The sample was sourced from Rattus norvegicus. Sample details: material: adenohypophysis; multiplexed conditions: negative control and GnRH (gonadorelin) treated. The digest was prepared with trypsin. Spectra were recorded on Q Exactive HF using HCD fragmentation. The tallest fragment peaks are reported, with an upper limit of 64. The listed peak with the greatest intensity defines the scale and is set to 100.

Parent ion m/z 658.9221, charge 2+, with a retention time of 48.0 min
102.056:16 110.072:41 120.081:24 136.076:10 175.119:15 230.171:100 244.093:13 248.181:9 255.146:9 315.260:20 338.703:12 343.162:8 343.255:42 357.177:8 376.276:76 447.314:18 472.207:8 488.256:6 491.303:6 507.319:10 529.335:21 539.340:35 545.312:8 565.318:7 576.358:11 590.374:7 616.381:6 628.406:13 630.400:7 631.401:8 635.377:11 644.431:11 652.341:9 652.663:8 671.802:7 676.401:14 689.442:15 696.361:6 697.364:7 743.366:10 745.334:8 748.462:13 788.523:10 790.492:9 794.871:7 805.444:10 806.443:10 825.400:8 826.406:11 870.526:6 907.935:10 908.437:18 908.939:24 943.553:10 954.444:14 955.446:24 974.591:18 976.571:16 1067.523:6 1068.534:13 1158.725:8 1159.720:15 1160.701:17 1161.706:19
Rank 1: [+229.1629]-LWVIEAK[+229.1629] - 99%
Modifications: a TMT 6/10/11-plex tag on the N-terminus and a TMT 6/10/11-plex tag on K7
Chemical formula: C58[13C]8H107N11[15N]2O14
Theoretical neutral mass: 1315.8270 Da
Precursor mass error: +2.0 ppm
Intensity explained: 37%
Bonds covered: 6 of 6
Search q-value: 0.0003
Protein match: Disabled homolog 2-interacting protein (Dab2ip, Q6P730)
Residues: 24-30
Stretches of unproven order: none
Labelled peaks:
230.171	cleaved tag
376.276	y1
343.255	b1
529.335	b2
315.260	a1
447.314	y2
974.591	y6
102.056	imm. E
689.442	y4
628.406	b3
576.358	y3
870.526	b5